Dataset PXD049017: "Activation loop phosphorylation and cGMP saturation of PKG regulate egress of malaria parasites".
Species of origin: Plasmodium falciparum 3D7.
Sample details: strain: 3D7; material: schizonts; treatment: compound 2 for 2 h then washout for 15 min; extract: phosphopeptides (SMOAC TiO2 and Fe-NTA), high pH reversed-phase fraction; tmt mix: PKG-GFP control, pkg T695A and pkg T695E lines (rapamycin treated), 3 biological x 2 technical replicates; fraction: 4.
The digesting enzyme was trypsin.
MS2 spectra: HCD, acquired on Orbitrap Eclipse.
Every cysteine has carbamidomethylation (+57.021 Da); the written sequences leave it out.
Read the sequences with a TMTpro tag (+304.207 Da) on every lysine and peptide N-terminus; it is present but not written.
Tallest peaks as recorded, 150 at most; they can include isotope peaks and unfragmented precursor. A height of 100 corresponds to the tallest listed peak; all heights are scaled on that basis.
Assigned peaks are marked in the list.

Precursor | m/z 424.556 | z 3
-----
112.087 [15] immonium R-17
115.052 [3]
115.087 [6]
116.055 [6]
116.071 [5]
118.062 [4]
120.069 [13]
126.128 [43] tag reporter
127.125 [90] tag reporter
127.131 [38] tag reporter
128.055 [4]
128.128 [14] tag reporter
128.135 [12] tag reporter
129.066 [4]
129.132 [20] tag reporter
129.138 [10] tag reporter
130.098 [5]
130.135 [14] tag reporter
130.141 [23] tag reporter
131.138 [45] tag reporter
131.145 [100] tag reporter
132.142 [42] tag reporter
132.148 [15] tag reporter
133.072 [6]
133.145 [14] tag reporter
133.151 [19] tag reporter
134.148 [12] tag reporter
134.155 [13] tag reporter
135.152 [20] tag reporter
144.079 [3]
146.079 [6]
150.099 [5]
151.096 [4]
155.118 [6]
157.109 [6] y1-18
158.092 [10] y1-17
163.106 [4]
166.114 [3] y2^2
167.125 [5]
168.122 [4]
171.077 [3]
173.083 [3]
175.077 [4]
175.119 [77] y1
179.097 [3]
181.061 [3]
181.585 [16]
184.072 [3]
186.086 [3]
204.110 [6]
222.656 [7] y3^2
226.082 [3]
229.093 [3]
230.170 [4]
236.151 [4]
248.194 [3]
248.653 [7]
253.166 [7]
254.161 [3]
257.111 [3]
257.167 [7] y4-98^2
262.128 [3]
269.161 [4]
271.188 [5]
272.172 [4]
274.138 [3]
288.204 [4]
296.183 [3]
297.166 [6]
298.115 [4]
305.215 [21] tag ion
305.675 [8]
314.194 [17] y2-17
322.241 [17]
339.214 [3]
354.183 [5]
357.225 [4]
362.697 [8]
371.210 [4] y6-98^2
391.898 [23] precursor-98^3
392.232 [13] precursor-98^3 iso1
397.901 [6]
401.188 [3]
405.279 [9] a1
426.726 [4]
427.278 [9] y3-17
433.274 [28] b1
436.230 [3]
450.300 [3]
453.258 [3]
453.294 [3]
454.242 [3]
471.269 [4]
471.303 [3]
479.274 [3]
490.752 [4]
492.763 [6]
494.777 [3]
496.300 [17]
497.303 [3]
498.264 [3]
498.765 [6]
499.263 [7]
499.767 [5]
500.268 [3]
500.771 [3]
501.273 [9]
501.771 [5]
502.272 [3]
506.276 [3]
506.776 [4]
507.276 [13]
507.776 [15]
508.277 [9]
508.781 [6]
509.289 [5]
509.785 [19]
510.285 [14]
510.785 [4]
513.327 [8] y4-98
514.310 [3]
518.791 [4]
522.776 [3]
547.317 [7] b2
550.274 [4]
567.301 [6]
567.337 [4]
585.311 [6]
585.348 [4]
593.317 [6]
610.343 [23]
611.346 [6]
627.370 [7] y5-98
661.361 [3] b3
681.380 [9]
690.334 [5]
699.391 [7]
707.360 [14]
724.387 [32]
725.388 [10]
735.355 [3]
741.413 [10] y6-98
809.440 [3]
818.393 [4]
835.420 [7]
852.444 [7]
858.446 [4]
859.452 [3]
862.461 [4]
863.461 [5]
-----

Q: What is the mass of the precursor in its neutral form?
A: M = (m/z − 1.00728) × 3 = 1270.646 Da.

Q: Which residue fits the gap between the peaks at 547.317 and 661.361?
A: The distance between the peaks is 114.044, which fits the residue mass of asparagine (N), 114.043.

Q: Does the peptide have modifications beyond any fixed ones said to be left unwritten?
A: Yes. To be listed: phosphorylation on S4.

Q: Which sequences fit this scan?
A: QNNS(+79.97)IRR - almost certain

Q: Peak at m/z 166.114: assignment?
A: m/z 166.114 is due to y2^2, that is, the last 2 residues (RR), charge 2+.

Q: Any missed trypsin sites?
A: 1, located after R6.